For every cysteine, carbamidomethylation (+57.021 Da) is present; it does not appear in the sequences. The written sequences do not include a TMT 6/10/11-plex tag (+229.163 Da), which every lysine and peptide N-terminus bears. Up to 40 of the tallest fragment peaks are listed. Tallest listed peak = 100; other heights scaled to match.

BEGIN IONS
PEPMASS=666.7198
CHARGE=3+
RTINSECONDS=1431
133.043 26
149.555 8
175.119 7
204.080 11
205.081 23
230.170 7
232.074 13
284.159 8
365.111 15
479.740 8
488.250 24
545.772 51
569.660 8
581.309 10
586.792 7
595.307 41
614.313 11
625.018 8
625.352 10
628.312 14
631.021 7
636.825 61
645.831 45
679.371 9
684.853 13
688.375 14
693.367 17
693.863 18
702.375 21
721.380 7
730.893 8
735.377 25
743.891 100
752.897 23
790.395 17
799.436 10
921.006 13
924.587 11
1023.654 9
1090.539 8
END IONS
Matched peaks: 175.12 = y1 +R, 924.59 = y8, 1023.65 = y9 +V, 488.25 = b6^2, 799.44 = b12^2, 479.74 = b6-NH3^2, 230.17 = cleaved tag
Putative peptide: HAHREDVPAILELIR
Confidence in the match: high
Mods: only the fixed ones
Elemental formula: C86[13C]4H149N26[15N]O24
Monoisotopic mass: 1997.1373 Da
Mass error: +0.1 ppm
Source protein: N-acetyltransferase-like protein (CTHT_0064840, G0SG30)
Protein's organism: Chaetomium thermophilum
Observed mass: 1997.138 Da

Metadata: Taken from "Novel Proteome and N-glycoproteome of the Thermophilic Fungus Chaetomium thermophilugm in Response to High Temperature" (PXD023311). The specimen is from Thermochaetoides thermophila. Conditions of this sample: strain: CGMCC 3.17990; material: mycelium; medium: CCM medium; time: 3 days growth; temperature: 30, 50 and 55 °C mixed in one TMT set; fraction: 6. For digestion, trypsin was used. Recorded with HCD fragmentation (instrument: Q Exactive Plus).